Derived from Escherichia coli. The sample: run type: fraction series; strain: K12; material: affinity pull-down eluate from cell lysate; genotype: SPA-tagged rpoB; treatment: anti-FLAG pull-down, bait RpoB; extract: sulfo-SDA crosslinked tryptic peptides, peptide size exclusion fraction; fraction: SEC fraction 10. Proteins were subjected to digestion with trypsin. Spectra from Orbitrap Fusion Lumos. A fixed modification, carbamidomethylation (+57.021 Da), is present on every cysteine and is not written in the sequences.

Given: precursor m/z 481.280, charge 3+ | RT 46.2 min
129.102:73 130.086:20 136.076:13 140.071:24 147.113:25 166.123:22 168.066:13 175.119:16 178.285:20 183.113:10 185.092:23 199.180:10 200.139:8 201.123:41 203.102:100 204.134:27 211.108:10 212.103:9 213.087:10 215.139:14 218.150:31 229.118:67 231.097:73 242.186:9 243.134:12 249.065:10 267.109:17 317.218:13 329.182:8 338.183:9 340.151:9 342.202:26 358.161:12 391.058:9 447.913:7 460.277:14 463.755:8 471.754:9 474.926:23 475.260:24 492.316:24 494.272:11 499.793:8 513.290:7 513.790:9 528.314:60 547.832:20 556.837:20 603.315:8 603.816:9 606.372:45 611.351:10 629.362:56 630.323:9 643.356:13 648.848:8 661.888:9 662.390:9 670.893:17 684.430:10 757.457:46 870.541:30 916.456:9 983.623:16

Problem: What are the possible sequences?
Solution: TEVELLKTPNLGK
Estimated probability: 0.99

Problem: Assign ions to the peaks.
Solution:
ion	m/z
y1-H2O	129.10
y1-NH3	130.09
y1	147.11
int(EV-CO)	201.12
a2	203.10
y2	204.13
int(EV-H2O)	211.11
int(PN)	212.10
b2-H2O	213.09
int(EL-CO)	215.14
int(EV)	229.12
b2	231.10
int(LK)	242.19
int(EL)	243.13
y3	317.22
int(EVE-H2O)	340.15
int(VEL)	342.20
int(EVE)	358.16
y9++	492.32
y5	528.31
y10-H2O++	547.83
y10++	556.84
y11++	606.37
y6-H2O	611.35
y6	629.36
y12-H2O++	661.89
y12-H2O++ 13C	662.39
y12++	670.89
y7	757.46
y8	870.54
y9	983.62

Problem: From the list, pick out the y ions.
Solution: y1, y2, y3, y5, y6, y7, y8, y9, y10, y11 and y12.

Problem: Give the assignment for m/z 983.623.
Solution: What appears at m/z 983.623 is y9, namely the last 9 residues (LLKTPNLGK), charge 1+.

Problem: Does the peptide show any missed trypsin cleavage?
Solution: After K7; 1 in total.